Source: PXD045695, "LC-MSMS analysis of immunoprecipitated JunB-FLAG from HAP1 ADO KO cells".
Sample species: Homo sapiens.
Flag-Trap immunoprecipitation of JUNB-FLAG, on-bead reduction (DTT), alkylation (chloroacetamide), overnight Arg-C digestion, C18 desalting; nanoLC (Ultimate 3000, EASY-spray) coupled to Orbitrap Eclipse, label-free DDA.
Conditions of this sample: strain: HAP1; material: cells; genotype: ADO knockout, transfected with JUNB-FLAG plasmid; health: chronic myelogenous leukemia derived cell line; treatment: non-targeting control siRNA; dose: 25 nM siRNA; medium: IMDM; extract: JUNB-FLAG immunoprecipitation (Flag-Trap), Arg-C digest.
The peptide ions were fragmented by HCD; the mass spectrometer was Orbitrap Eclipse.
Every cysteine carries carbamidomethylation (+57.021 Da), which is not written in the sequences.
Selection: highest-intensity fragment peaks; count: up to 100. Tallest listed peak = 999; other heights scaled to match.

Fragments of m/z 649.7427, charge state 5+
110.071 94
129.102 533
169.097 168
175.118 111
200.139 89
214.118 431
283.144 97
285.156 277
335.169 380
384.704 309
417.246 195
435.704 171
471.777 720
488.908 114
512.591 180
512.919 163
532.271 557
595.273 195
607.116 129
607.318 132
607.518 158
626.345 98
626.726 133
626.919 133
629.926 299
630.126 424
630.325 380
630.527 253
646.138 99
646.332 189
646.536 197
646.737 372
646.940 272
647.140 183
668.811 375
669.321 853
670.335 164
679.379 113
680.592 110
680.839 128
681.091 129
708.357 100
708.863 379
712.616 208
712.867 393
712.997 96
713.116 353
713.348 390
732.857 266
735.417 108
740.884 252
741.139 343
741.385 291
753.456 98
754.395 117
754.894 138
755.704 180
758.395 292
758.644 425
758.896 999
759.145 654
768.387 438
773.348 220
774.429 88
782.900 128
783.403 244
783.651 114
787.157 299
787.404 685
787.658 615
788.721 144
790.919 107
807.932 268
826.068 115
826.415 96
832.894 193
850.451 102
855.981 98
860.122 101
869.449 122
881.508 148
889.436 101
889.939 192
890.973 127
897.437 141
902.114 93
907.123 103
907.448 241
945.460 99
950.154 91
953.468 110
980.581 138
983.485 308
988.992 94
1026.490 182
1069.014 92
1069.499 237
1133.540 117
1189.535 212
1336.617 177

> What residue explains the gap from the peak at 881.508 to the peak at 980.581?
Delta = 99.073; match: valine (V) (residue mass 99.068).

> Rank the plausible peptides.
VNALKNLQVKCAQIEAKFYEEVHDLER
P(correct): 99%

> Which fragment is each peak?
175.118 [y_1], 417.246 [y_3], 532.271 [y_4], 669.321 [y_5], 335.169 [y_5++], 768.387 [y_6], 384.704 [y_6++], 897.437 [y_7], 1026.490 [y_8], 1189.535 [y_9], 595.273 [y_9++], 1336.617 [y_10], 668.811 [y_10++], 732.857 [y_11++], 488.908 [y_11+++], 512.591 [y_12+++], 832.894 [y_13++], 889.436 [y_14++], 953.468 [y_15++], 988.992 [y_16++], 1069.014 [y_17++], 712.997 [y_17+++], 755.704 [y_18+++], 788.721 [y_19+++], 907.123 [y_22+++], 607.116 [y_25^5], 629.926 [y_26^5], 214.118 [b_2], 285.156 [b_3], 753.456 [b_7], 881.508 [b_8], 980.581 [b_9], 626.345 [b_11-NH3++], 646.138 [parent-H2O^5], 646.332 [parent-NH3^5], 110.071 [imm H], 607.318 [y_25^5 M+1], 607.518 [y_25^5 M+2], 630.126 [y_26^5 M+1], 630.325 [y_26^5 M+2], 630.527 [y_26^5 M+3], 646.536 [parent-NH3^5 M+1], 646.737 [parent-NH3^5 M+2], 646.940 [parent-NH3^5 M+3], 889.939 [y_14++ M+1]